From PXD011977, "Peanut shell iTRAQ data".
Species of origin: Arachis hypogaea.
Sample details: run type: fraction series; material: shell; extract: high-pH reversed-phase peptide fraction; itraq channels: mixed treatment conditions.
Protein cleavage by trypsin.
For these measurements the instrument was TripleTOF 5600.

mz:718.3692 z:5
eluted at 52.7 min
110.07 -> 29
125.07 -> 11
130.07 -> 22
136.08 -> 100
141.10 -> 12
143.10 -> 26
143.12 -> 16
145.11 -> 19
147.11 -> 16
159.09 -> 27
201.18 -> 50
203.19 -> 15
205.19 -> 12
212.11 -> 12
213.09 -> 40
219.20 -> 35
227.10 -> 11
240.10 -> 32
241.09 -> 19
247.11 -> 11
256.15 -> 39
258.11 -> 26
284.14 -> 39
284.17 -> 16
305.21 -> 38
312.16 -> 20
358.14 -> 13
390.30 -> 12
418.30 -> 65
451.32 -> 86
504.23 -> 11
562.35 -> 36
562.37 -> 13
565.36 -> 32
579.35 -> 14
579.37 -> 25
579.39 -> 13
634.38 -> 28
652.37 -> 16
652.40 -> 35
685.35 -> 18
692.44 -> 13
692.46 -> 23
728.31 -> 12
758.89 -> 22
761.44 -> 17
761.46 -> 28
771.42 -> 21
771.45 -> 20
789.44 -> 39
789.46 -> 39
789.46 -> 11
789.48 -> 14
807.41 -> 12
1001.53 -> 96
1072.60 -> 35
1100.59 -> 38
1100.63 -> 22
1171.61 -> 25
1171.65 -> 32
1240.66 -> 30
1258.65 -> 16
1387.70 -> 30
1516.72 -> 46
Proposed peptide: [iTRAQ8plex]-IFSHPDVASEEPWYGIEQEYTLLQK[iTRAQ8plex], secure
Mods: an iTRAQ 8-plex tag on the N-terminus and an iTRAQ 8-plex tag on K25; Elemental formula: C152[13C]14H247N37[15N]2O49; Precursor mass error: -9.7 ppm; Backbone bonds with an ion: 14 of 24; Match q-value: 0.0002; Measured neutral mass: 3586.810 Da; Residues whose order the peaks leave open: P5-D6, W13-L22
Annotated peaks:
| m/z | ion |
|---|---|
| 110.07 | immonium H |
| 136.08 | immonium Y |
| 159.09 | immonium W |
| 227.10 | int(EP) |
| 284.14 | int(PW) |
| 305.21 | whole tag |
| 390.30 | a1+ |
| 418.30 | b1+ |
| 451.32 | y1+ |
| 562.35 | y2-NH3+ |
| 565.36 | b2+ |
| 579.37 | y2+ |
| 634.38 | b3-H2O+ |
| 652.40 | b3+ |
| 685.35 | b10-H2O++ |
| 692.46 | y3+ |
| 758.89 | b11++ |
| 761.46 | a4+ |
| 771.45 | b4-H2O+ |
| 789.46 | b4+ |
| 807.41 | b12++ |
| 1001.53 | b6+ |
| 1072.60 | a7+ |
| 1100.59 | b7+ |
| 1171.65 | b8+ |
| 1240.66 | b9-H2O+ |
| 1258.65 | b9+ |
| 1387.70 | b10+ |